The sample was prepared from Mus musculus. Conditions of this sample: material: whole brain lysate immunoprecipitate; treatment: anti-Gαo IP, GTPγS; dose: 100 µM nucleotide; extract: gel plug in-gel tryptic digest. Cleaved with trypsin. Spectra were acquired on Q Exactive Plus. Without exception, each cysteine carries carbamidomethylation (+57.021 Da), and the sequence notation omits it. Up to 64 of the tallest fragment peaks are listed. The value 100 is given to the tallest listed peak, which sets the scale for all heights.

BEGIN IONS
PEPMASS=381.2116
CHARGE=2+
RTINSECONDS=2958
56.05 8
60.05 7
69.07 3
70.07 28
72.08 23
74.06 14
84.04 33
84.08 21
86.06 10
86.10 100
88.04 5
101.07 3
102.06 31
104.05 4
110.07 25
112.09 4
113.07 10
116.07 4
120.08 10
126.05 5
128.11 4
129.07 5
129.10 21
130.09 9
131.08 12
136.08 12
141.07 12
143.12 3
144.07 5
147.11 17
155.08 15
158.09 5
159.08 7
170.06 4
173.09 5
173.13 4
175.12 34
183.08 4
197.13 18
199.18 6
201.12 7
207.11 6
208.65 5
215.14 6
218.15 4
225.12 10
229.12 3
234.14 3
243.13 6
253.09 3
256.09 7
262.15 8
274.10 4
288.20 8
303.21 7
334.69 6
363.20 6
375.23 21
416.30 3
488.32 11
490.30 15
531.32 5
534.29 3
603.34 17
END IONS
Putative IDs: {"GTDLLSR": "55%", "TGDLISR": "15%"}
Fragment assignments, taking the likeliest candidate: 60.05 is immonium S; 74.06 is immonium T; 86.10 is immonium L/I; 88.04 is immonium D; 112.09 is immonium R-NH3; 131.08 is a2; 141.07 is b2-H2O; 158.09 is y1-NH3; 159.08 is b2; 175.12 is y1; 256.09 is b3-H2O; 262.15 is y2; 274.10 is b3; 375.23 is y3; 488.32 is y4; 603.34 is y5